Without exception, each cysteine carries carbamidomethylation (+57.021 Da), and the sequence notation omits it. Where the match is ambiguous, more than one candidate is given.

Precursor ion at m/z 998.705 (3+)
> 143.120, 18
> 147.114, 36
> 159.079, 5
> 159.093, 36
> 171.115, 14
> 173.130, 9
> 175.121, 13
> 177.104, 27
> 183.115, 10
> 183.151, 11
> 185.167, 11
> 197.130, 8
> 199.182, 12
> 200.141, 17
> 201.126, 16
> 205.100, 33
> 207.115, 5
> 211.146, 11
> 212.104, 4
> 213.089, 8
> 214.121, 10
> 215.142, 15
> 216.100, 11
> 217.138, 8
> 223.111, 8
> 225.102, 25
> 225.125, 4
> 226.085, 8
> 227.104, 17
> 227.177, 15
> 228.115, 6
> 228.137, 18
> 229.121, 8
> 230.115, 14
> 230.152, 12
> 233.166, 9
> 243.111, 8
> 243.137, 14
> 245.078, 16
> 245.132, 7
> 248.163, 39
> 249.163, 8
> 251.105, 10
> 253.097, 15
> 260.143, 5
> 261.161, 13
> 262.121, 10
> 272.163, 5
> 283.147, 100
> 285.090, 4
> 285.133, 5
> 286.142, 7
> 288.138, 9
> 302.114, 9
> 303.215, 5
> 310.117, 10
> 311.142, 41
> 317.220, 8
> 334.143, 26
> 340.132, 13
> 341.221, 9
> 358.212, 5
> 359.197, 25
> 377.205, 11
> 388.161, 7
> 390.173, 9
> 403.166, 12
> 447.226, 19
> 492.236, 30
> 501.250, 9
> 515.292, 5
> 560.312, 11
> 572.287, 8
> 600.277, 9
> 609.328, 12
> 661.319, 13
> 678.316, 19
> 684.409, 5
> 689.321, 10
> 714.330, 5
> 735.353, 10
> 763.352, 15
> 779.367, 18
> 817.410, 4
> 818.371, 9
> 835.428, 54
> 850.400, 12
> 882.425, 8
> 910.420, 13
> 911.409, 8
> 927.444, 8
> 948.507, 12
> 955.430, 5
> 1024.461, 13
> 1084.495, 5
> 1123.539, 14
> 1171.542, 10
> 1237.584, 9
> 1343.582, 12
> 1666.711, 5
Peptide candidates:
1) T[Phospho]QNIHS[Phospho]Y[Phospho]IMGEHGDSSFATWDETK [98%]
Chemical formula: C119H175N32O51P3S | Calculated mass: 2993.1018 Da | Matched intensity: 22% | Neutral mass: 2993.093 Da | Order taken from the database: T1-M9, G10-H12, G13-D14, S16-F17
Fragment assignments: {"y1": 147.114, "imm(W)": 159.093, "b2-H3PO4": 212.104, "y2-H2O": 230.152, "y2": 248.163, "y2 isotope": 249.163, "int. HGD": 310.117, "y3-H2O": 359.197, "y3": 377.205, "int. TWD": 403.166, "y4": 492.236, "y5": 678.316, "y6": 779.367, "y7": 850.400, "y9": 1084.495, "y10": 1171.542, "y12": 1343.582, "y15": 1666.711}

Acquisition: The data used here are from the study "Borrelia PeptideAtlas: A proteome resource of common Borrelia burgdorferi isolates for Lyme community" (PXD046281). Sample from Borreliella burgdorferi. Recorded for this sample: strain: B31; time: stationary phase; method: Q Exactive.